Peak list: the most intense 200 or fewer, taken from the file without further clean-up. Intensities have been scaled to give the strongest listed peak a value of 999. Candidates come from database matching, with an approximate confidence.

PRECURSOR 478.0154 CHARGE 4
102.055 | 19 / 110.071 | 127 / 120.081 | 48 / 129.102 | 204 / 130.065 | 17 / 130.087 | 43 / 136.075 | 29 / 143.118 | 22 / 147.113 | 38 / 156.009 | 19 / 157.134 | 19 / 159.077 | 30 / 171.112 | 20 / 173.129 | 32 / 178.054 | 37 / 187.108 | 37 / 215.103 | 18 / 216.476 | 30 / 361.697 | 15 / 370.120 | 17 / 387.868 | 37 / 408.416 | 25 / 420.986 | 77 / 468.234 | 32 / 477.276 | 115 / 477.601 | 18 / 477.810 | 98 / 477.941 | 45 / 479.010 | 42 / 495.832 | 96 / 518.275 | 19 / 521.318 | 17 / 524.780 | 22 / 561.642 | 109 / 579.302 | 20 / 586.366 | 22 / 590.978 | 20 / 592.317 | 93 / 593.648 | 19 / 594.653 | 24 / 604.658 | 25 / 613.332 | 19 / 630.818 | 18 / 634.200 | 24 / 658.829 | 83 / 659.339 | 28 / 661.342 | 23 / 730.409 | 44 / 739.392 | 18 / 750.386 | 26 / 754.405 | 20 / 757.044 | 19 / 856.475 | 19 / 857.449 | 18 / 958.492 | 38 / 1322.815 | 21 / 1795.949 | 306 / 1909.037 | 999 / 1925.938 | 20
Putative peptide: IDDRLIHGQVATRWTK
Certainty: fairly confident, 90%
Mass error: -0.3 ppm | Intensity explained: 54% | Bond coverage: 6 of 15 | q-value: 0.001 | Protein match: PTS system mannose-specific EIIAB component (manX, P69799) | Position in protein: 169-184 | Organism: Escherichia coli | Observed mass: 1908.032 Da | Residues whose order the peaks leave open: D3-L5, H7-Q9, V10-T15
Fragment ions:
147.113: y1
592.317: y10^2
420.986: y14^4
1795.949: y15
613.332: b5
524.780: b9^2
129.102: y1-H2O
130.087: y1-NH3
1909.037: precursor
110.071: imm H

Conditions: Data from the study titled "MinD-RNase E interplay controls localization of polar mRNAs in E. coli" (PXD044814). The sample was obtained from Escherichia coli. The sample: strain: chi1488 (minicell-producing); material: minicells (cell poles); extract: anti-GFP pull-down of MS2-GFP-bound RNA, on-bead tryptic digest. Peptides were produced with trypsin as the protease. The peptides were measured on Q Exactive Plus. The peak lists were processed by MaxQuant, which moves fragments of known charge to their 1+ m/z.